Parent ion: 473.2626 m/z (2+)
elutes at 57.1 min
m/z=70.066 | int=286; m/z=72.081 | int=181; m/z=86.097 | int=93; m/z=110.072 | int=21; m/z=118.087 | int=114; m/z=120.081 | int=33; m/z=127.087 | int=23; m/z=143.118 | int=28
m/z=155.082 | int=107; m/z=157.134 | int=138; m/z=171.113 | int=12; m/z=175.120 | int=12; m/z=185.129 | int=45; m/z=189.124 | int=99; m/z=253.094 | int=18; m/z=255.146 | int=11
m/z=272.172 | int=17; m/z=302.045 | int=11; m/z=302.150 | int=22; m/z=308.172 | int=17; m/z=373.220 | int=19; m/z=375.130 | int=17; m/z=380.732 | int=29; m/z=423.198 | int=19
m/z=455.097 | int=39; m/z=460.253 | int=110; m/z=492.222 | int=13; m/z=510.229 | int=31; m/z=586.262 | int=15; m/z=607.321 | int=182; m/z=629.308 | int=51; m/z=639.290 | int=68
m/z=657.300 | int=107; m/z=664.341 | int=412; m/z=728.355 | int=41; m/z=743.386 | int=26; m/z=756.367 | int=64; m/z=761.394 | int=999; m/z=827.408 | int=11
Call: ALPGFSTPR
Probability: 0.99
Modifications: none | Molecular formula: C43H68N12O12 | Calculated monoisotopic mass: 944.5080 Da | Mass error: +2.8 ppm | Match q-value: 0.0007 | Protein match: Arf-GAP with SH3 domain, ANK repeat and PH domain-containing protein 1 (ASAP1, Q9ULH1) | Measured neutral mass: 944.511 Da | Order taken from the database: A1-L2
Fragment matches:
m/z=70.066 | int=286 | annotation=Imm-P; m/z=72.081 | int=181 | annotation=n/a; m/z=86.097 | int=93 | annotation=Imm-L/I; m/z=110.072 | int=21 | annotation=n/a; m/z=118.087 | int=114 | annotation=n/a; m/z=120.081 | int=33 | annotation=Imm-F; m/z=127.087 | int=23 | annotation=int PG-CO; m/z=143.118 | int=28 | annotation=n/a
m/z=155.082 | int=107 | annotation=int PG; m/z=157.134 | int=138 | annotation=a2+; m/z=171.113 | int=12 | annotation=n/a; m/z=175.120 | int=12 | annotation=y1+; m/z=185.129 | int=45 | annotation=b2+; m/z=189.124 | int=99 | annotation=n/a; m/z=253.094 | int=18 | annotation=n/a; m/z=255.146 | int=11 | annotation=y2-NH3+
m/z=272.172 | int=17 | annotation=y2+; m/z=302.045 | int=11 | annotation=n/a; m/z=302.150 | int=22 | annotation=int PGF; m/z=308.172 | int=17 | annotation=n/a; m/z=373.220 | int=19 | annotation=y3+; m/z=375.130 | int=17 | annotation=n/a; m/z=380.732 | int=29 | annotation=n/a; m/z=423.198 | int=19 | annotation=n/a
m/z=455.097 | int=39 | annotation=n/a; m/z=460.253 | int=110 | annotation=y4+; m/z=492.222 | int=13 | annotation=n/a; m/z=510.229 | int=31 | annotation=n/a; m/z=586.262 | int=15 | annotation=n/a; m/z=607.321 | int=182 | annotation=y5+; m/z=629.308 | int=51 | annotation=n/a; m/z=639.290 | int=68 | annotation=n/a
m/z=657.300 | int=107 | annotation=n/a; m/z=664.341 | int=412 | annotation=y6+; m/z=728.355 | int=41 | annotation=n/a; m/z=743.386 | int=26 | annotation=y7-H2O+; m/z=756.367 | int=64 | annotation=n/a; m/z=761.394 | int=999 | annotation=y7+; m/z=827.408 | int=11 | annotation=n/a

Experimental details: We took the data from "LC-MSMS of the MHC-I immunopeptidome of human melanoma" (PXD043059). This one is from Homo sapiens. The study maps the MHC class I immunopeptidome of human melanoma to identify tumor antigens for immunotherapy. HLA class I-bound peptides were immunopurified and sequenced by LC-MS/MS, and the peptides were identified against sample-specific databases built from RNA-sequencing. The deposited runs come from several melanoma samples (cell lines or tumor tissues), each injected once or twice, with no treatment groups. Recorded for this sample: extract: MHC class I immunoprecipitated peptides. The workflow contained no protease digestion step. What were the spectra measured on? orbitrap.